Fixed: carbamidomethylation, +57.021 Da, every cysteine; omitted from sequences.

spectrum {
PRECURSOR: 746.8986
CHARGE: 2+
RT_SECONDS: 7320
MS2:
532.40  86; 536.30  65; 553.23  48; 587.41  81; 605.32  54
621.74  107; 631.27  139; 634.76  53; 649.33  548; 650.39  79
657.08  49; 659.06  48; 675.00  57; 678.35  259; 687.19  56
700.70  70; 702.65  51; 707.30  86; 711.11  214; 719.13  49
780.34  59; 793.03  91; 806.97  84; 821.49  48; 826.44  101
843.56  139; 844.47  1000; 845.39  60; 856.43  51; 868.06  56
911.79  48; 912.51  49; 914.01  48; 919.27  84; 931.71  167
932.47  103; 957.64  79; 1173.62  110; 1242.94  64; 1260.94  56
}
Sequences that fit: {"DVSAYIPTNVISIT": "90%"}
Modified residues: none
Monoisotopic mass: 1491.7821 Da
Precursor mass error: +0.4 ppm
Explained intensity: 48%
Protein match: ATP synthase subunit alpha, mitochondrial (atp1, P24487)
Protein positions: 361-374
Observed mass: 1491.783 Da
Assignments: 532.40 -> y5+, 844.47 -> y8+, 957.64 -> y9+, 536.30 -> b5+, 649.33 -> b6+, 1173.62 -> b11+, 826.44 -> y8-H2O+, 631.27 -> b6-H2O+, 650.39 -> b6+ M+1, 845.39 -> y8+ M+1

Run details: The sample is from Schizosaccharomyces pombe OY26. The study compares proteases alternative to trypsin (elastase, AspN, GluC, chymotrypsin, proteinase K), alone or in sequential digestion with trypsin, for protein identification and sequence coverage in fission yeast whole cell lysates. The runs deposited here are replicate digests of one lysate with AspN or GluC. The sample: strain: oy26; material: whole cell lysate; extract: in-gel digest with AspN. Digestion protease: Asp-N. For these measurements the instrument was LTQ Orbitrap Elite and fragmentation was done by CID. The fragment scans are low resolution (about ±0.5 m/z).